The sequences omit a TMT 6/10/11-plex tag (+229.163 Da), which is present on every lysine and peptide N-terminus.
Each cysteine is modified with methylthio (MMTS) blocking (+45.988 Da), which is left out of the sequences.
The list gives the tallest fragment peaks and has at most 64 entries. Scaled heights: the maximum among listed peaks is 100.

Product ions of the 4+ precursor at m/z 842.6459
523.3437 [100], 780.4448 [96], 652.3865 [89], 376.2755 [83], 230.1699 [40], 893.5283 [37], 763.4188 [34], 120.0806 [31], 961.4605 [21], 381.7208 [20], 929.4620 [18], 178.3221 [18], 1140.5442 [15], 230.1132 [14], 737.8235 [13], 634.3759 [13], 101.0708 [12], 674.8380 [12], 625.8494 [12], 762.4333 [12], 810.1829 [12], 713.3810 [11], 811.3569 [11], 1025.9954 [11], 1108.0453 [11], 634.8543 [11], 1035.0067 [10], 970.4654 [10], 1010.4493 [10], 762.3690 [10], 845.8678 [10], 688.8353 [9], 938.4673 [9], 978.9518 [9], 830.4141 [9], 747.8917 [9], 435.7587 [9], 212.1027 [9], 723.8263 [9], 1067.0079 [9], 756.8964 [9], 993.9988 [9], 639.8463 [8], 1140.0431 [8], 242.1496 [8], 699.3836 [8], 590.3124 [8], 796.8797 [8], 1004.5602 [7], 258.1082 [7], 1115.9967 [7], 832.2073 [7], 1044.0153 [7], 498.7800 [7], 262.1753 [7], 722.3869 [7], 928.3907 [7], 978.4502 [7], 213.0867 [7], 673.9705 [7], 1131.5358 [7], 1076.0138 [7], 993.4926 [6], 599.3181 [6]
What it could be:
  RRAGAEGS[Phospho]S[Phospho]NVFSM[Oxidation]FDQTQIQEFK (prob. 98%)
Modifications: phosphorylation on S8, phosphorylation on S9 and oxidation on M14
Chemical formula: C133[13C]8H223N37[15N]2O50P2S
Precursor error: +1.0 ppm
Share of listed intensity explained: 71%
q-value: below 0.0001
Annotated peaks:
| m/z | ion |
|---|---|
| 101.0708 | Imm-Q |
| 120.0806 | Imm-F |
| 212.1027 | QT-H2O internal |
| 230.1132 | QT internal |
| 230.1699 | intact tag |
| 242.1496 | QI internal |
| 258.1082 | QE internal |
| 262.1753 | y2++ |
| 376.2755 | y1 |
| 381.7208 | y4-H2O++ |
| 435.7587 | b6++ |
| 498.7800 | b8-H3PO4++ |
| 523.3437 | y2 |
| 625.8494 | y8++ |
| 634.3759 | y3-H2O |
| 652.3865 | y3 |
| 688.8353 | b11-H3PO4++ |
| 737.8235 | b11++ |
| 747.8917 | y10-H2O++ |
| 756.8964 | y10++ |
| 762.3690 | b12-H3PO4++ |
| 762.4333 | y4-H2O |
| 763.4188 | y4-NH3 |
| 780.4448 | y4 |
| 811.3569 | b12++ |
| 830.4141 | y11++ |
| 845.8678 | b13-H2O++ |
| 893.5283 | y5 |
| 928.3907 | b14++ |
| 938.4673 | y13-H2O++ |
| 1004.5602 | y6-NH3 |
| 1010.4493 | b16-H3PO4++ |

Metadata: The sample originates from Mus musculus. Conditions of this sample: strain: C57BL/6J; material: quadriceps muscle; extract: TiO2 phosphopeptide enrichment (acetyl-lysine flow-through); sex: female; mixed groups: young, aged, aged + Corylin, pooled reference. Proteins were proteolysed with trypsin. Instrument used: Orbitrap Fusion Lumos.